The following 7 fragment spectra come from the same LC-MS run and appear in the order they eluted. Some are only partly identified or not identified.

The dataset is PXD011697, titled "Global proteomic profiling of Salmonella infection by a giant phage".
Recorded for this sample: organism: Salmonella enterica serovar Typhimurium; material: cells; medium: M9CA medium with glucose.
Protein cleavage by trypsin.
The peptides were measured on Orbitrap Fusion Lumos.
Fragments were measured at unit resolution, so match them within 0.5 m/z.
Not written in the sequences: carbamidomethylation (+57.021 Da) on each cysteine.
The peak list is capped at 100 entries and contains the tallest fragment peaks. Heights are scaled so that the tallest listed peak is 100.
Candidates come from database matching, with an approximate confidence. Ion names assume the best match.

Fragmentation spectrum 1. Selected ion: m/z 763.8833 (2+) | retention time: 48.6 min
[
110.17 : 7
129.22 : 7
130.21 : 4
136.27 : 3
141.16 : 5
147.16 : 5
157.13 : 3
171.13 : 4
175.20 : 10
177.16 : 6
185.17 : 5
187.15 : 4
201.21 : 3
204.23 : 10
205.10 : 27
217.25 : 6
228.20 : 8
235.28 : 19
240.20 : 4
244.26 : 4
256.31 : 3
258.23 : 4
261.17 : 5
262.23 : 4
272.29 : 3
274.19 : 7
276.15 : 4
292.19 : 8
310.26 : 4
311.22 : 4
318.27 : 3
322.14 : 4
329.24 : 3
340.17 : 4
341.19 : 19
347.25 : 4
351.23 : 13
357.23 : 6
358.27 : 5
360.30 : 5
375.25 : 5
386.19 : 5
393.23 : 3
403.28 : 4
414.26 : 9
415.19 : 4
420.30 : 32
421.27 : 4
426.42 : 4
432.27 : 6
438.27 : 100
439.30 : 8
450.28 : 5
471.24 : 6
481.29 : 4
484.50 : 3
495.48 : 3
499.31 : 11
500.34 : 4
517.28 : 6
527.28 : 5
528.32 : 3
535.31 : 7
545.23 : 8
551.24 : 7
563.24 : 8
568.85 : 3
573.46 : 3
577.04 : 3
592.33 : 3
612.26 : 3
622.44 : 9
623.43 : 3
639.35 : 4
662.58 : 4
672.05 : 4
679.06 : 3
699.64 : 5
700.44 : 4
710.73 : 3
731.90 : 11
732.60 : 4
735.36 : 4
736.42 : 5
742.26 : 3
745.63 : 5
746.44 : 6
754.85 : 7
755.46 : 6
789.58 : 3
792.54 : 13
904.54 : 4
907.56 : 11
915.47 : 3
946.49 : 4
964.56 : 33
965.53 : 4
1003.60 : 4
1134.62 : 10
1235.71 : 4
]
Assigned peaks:
147.16 y1
204.23 y2
341.19 y3
438.27 y4
622.44 y6
792.54 y8
907.56 y9
964.56 y10
1134.62 y12
1235.71 y13
205.10 b2
292.19 b3
393.23 b4
450.28 b5
563.24 b6
735.36 b8
420.30 y4-18
274.19 b3-18
375.25 b4-18
432.27 b5-18
545.23 b6-18
177.16 a2
535.31 a6
592.33 a7
110.17 immonium H
439.30 y4 iso1
623.43 y6 iso1
965.53 y10 iso1
Suggested sequence: M[Oxidation]GSTGIGN[Deamidated]GIAIPHGK 99%
Modifications: oxidation on M1 and deamidation on N8; Chemical formula: C64H107N19O22S; Bonds covered: 12 of 15; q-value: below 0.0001; Order not fixed by the main ion series: M1-G2, G9-I10, A11-I12

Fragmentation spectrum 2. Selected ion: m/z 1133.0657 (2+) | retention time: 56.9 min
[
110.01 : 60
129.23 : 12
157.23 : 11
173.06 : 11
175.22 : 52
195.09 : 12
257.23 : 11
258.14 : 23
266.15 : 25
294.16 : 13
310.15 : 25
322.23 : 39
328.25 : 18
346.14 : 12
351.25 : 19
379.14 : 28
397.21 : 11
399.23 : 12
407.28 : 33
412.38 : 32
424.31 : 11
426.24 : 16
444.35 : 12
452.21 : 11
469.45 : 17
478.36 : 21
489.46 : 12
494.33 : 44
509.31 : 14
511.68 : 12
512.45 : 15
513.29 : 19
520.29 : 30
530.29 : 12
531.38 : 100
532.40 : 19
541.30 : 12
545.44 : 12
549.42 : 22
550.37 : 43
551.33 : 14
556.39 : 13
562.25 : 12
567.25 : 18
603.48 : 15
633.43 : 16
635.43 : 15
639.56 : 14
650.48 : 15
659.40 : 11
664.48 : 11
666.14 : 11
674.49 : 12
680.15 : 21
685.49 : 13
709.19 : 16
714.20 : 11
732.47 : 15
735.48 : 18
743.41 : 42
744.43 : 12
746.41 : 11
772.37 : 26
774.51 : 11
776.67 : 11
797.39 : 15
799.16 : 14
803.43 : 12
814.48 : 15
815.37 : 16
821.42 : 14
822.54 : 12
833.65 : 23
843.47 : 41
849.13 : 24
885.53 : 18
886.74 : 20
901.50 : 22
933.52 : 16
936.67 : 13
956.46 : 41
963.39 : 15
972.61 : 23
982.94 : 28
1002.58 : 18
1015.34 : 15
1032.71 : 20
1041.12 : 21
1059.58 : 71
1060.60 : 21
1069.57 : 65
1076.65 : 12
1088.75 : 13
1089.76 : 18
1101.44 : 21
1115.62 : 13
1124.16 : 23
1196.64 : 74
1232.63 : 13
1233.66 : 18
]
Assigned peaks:
175.22 y1
444.35 y4
531.38 y5
743.41 y7
814.48 y8
901.50 y9
1002.58 y10
1059.58 y11
530.29 y11^2
1196.64 y12
972.61 y19^2
1041.12 y20^2
1076.65 y21^2
322.23 b3
379.14 b4
494.33 b5
551.33 b6
843.47 b8
956.46 b9
1069.57 b10
328.25 y3-17
294.16 a3
351.25 a4
815.37 a8
157.23 a2 or y1-18
1124.16 parent-18^2
110.01 immonium H
532.40 y5 iso1
744.43 y7 iso1
1060.60 y11 iso1
Suggested sequence: LAHGN[Deamidated]GEYLIHGTSAPDSVGLR 98%
Modifications: deamidation on N5; Chemical formula: C98H153N29O33; Bonds covered: 17 of 21; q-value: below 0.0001; Order not fixed by the main ion series: E7-Y8, P16-D17, V19-L21

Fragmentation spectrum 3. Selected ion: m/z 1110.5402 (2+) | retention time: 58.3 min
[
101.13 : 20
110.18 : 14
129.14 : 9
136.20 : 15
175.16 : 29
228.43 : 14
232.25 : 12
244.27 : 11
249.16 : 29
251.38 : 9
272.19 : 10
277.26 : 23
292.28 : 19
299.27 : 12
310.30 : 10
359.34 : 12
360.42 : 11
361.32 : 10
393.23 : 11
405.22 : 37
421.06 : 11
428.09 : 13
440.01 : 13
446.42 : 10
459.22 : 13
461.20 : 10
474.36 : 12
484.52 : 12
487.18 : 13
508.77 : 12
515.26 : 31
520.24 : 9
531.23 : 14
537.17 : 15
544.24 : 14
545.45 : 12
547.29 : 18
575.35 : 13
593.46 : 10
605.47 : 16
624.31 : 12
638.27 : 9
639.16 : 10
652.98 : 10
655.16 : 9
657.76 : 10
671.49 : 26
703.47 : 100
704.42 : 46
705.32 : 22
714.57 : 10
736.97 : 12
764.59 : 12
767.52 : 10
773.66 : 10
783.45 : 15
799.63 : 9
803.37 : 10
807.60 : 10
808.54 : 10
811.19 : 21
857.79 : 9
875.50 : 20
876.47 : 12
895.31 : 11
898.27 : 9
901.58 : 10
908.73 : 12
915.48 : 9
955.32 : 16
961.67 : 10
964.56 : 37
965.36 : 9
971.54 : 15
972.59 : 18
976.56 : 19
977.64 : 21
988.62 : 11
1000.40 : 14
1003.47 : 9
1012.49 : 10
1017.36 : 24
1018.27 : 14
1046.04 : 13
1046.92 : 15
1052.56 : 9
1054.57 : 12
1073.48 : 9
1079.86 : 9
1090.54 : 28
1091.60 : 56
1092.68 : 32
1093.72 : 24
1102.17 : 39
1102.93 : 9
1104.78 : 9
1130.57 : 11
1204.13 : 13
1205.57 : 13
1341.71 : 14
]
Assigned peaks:
175.16 y1
359.34 y3
547.29 y5
703.47 y7
875.50 y9
976.56 y10
1091.60 y11
1341.71 y13
671.49 y13^2
908.73 y18^2
972.59 y19^2
277.26 b2
405.22 b3
593.46 b5
474.36 b4-18
575.35 b5-18
249.16 a2
988.62 a9
110.18 immonium H
136.20 immonium Y
704.42 y7 iso1
876.47 y9 iso1
1092.68 y11 iso1
Suggested sequence: IYQSTTNAHIN[Deamidated]TGDGVGMAIR 65%; or IYQSTTN[Deamidated]AHINTGDGVGMAIR 5%; or IYQSTTN[Deamidated]AHINTGDGVGMALR 5%

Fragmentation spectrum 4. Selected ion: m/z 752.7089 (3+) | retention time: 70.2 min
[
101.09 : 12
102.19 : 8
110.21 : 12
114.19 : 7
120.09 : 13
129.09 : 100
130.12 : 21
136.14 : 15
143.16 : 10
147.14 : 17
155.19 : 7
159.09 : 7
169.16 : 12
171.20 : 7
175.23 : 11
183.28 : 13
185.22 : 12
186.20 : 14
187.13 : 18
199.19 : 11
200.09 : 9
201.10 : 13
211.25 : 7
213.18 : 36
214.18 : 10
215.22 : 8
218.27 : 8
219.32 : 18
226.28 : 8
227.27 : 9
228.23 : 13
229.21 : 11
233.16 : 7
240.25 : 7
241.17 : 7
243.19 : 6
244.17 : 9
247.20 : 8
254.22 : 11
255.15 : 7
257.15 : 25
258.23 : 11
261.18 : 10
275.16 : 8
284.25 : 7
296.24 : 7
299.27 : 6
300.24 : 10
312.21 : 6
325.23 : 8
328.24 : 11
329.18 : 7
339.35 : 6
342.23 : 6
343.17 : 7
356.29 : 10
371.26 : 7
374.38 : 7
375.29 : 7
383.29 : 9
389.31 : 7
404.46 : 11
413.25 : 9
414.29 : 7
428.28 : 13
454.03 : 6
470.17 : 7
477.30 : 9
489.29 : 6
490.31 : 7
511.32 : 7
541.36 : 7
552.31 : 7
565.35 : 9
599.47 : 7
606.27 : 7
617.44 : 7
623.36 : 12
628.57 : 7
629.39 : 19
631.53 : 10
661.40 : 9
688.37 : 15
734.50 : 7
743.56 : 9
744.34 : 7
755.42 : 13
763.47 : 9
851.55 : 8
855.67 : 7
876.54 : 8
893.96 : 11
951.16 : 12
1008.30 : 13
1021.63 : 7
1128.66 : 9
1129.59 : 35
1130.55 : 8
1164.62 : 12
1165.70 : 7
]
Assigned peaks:
147.14 y1
218.27 y2
477.30 y4
661.40 y6
1164.62 y10
893.96 y16^2
129.09 b2
257.15 b3
356.29 b4
201.10 y2-17
101.09 a2
110.21 immonium H
136.14 immonium Y
1165.70 y10 iso1
Suggested sequence: AGQVLGELDHAPYENALMQAK picked at isotope +1 99%
Modifications: none; Chemical formula: C98H155N27O32S; Bonds covered: 9 of 20; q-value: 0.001; Order not fixed by the main ion series: A1-G2, G6-A11, P12-N15, A16-L17, M18-Q19

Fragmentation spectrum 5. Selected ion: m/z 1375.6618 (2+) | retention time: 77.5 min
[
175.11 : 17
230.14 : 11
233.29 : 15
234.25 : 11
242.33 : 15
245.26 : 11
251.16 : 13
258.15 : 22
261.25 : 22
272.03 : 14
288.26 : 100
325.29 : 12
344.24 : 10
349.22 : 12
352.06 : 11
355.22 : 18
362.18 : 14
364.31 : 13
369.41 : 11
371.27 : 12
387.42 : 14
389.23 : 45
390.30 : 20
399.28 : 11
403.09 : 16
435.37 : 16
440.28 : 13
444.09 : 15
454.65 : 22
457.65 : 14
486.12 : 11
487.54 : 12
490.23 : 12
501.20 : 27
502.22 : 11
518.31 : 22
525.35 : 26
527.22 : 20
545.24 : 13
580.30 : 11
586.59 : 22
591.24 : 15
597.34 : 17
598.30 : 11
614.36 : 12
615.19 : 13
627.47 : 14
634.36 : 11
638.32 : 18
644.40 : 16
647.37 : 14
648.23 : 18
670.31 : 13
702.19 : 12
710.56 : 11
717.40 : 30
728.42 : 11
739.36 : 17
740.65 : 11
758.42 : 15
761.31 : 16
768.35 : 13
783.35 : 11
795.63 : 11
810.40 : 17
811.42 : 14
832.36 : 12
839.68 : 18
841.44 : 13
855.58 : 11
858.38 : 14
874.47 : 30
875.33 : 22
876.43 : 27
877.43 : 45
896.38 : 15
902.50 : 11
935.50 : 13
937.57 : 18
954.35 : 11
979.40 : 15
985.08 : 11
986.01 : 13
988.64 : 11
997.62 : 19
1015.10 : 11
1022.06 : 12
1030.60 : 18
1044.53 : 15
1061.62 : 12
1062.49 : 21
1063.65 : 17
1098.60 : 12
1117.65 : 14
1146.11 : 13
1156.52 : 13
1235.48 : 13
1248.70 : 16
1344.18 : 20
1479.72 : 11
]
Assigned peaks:
234.25 y2
362.18 y3
525.35 y4
638.32 y5
876.43 y7
1062.49 y9
1248.70 y11
261.25 b2
389.23 b3
518.31 b4
647.37 b5
761.31 b6
874.47 b7
344.24 y3-18
1044.53 y9-18
371.27 b3-18
501.20 b4-17
1156.52 b9-17
490.23 a4
739.36 y6 or y14^2
502.22 b4-17 iso1
1063.65 y9 iso1
Suggested sequence: M[Oxidation]LQEENIWIVGTAGEADHTLYQSK picked at isotope +1 98%
Modifications: oxidation on M1; Chemical formula: C120H185N31O41S; Bonds covered: 13 of 23; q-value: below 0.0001; Order not fixed by the main ion series: M1-L2, W8-A13, G14-E15, A16-D17, H18-T19, S23-K24

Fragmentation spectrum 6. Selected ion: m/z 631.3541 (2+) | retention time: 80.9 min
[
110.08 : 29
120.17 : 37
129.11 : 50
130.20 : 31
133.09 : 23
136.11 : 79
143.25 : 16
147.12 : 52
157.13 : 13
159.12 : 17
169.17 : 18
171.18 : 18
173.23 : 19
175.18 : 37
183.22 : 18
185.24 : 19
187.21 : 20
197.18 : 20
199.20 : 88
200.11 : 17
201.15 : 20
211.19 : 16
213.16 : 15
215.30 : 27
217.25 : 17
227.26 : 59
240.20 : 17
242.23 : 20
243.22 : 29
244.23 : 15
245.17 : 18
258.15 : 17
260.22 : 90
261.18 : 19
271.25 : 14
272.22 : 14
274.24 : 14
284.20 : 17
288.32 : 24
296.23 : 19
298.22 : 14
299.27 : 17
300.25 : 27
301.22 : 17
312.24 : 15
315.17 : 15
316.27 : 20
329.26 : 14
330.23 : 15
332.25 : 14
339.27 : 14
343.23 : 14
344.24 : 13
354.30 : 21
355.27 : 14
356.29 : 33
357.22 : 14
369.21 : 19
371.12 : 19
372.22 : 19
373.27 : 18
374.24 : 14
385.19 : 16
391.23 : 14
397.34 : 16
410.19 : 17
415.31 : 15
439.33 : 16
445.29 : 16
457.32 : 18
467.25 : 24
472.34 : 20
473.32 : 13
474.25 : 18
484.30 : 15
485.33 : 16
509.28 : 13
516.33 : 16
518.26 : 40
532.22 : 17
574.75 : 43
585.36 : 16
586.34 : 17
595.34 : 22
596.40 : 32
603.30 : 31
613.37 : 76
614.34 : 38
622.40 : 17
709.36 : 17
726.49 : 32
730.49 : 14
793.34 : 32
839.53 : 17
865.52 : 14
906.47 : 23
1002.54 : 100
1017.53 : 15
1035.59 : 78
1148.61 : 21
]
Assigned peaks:
147.12 y1
260.22 y2
793.34 y7
906.47 y8
1035.59 y9
518.26 y9^2
1148.61 y10
574.75 y10^2
227.26 b2
356.29 b3
865.52 b8
1002.54 b9
129.11 y1-18
242.23 y2-18
243.22 y2-17
1017.53 y9-18
199.20 a2
397.34 y3 or y7^2
622.40 parent-18^2
Suggested sequence: ILEIEGLPDLK + a sodium ion in place of a proton (+21.982 Da) (site open) 90%

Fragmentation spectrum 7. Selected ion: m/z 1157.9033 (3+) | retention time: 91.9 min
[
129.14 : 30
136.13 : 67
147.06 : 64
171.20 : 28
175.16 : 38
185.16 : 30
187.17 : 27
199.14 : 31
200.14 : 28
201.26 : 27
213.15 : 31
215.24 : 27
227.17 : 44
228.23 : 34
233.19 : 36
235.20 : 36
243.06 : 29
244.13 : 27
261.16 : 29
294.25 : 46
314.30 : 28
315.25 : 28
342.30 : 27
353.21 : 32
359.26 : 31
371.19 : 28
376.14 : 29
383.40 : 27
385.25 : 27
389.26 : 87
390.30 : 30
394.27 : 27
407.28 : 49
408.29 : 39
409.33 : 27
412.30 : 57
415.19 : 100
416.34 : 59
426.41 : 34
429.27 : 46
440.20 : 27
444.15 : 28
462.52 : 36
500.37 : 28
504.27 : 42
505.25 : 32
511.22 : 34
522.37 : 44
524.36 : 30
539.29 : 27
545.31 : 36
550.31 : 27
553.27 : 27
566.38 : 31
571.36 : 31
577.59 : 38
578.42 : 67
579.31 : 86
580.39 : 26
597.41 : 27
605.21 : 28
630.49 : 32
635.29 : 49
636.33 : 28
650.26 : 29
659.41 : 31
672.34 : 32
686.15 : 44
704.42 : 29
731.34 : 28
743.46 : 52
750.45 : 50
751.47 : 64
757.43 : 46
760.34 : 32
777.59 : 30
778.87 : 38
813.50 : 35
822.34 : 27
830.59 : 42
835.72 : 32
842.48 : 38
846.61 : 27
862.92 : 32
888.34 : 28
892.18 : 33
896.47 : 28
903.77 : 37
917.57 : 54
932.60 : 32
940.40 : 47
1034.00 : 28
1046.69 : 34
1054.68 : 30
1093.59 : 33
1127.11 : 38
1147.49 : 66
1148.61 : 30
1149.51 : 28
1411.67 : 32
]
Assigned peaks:
147.06 y1
187.17 y3^2
630.49 y5
830.59 y7
917.57 y8
1046.69 y9
1147.49 y10
235.20 b2
704.42 b7
940.40 b9
835.72 b15^2
129.14 y1-18
243.06 y2-17
444.15 b4-18
136.13 immonium Y
1148.61 y10 iso1
Suggested sequence: AYVQANGHVINQDPYQYFTITESAEQELIK picked at isotope +2 80%; or AYVQAN[Deamidated]GHVINQDPYQYFTITESAEQELIK picked at isotope +1 5%
Either deamidation, or the instrument picked a heavier isotope.